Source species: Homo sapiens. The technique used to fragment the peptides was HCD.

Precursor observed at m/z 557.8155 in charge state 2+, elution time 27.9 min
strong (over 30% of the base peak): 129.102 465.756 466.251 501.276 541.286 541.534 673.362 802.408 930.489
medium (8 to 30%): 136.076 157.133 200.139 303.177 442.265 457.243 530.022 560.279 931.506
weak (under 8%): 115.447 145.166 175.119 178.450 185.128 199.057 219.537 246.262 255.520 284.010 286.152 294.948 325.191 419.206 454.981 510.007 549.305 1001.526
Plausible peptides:
- LNTILQEQR (medium, 70%)
- ALQELKEQR (very low, 10%)
- none of these (very low, 20%)
Measured neutral mass: 1113.616 Da
Marked peaks for the first candidate: 175.119 -> y1; 303.177 -> y2; 560.279 -> y4; 673.362 -> y5; 501.276 -> y8^2+; 442.265 -> b4; 286.152 -> y2-NH3; 200.139 -> a2; 549.305 -> p-NH3^2+